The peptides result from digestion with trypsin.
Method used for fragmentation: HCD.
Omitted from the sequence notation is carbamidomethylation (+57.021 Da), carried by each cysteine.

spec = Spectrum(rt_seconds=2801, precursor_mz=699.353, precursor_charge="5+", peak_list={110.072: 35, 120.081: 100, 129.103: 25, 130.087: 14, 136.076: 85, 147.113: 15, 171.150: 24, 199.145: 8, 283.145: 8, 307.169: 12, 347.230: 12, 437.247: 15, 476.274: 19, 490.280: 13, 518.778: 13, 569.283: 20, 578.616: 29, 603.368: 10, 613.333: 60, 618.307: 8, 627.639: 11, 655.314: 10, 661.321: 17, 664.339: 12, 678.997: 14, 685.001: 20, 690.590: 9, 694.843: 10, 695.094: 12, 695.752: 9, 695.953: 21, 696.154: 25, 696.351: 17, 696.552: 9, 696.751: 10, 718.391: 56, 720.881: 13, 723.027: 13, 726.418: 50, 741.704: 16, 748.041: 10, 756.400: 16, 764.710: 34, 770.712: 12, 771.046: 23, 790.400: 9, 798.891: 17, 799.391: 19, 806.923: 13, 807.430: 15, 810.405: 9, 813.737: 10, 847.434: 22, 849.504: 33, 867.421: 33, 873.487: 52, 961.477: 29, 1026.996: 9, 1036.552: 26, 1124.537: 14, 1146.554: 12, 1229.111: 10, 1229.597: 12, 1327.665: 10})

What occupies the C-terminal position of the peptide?
Lysine, K.

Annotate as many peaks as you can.
* 147.113 = y1
* 347.230 = y3
* 476.274 = y4
* 613.333 = y5
* 307.169 = y5²⁺
* 726.418 = y6
* 873.487 = y7
* 437.247 = y7²⁺
* 1036.552 = y8
* 518.778 = y8²⁺
* 1327.665 = y11
* 664.339 = y11²⁺
* 720.881 = y12²⁺
* 756.400 = y13²⁺
* 806.923 = y14²⁺
* 790.400 = y20³⁺
* 490.280 = b4
* 603.368 = b5
* 718.391 = b6
* 847.434 = b7
* 961.477 = b8
* 1124.537 = b9
* 798.891 = b13²⁺
* 867.421 = b14²⁺
* 578.616 = b14³⁺
* 627.639 = b15³⁺
* 661.321 = b16³⁺
* 1026.996 = b17²⁺
* 685.001 = b17³⁺
* 741.704 = b19³⁺
* 770.712 = b20³⁺
* 1229.111 = b21²⁺
* 129.103 = y1-H2O
* 130.087 = y1-NH3
* 618.307 = b10-NH3²⁺
* 1146.554 = b20-H2O²⁺
* 695.752 = precursor-H2O⁵⁺
* 695.953 = precursor-NH3⁵⁺
* 110.072 = H immonium
* 120.081 = F immonium
* 136.076 = Y immonium
* 696.154 = precursor-NH3⁵⁺+i
* 696.351 = precursor-NH3⁵⁺+2i
* 696.552 = precursor-NH3⁵⁺+3i
* 771.046 = b20³⁺+i
* 799.391 = b13²⁺+i
* 807.430 = y14²⁺+i

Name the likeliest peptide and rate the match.
* ARVYLDENYKSQEHFTALGSFYFLHESLK [0.99]

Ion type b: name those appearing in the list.
b4, b5, b6, b7, b8, b9, b13, b14, b15, b16, b17, b19, b20 and b21.

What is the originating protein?
Inositol polyphosphate-5-phosphatase A (INPP5A, Q14642), residues 87 to 115.

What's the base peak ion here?
The ion F immonium accounts for m/z 120.081: the immonium ion of phenylalanine.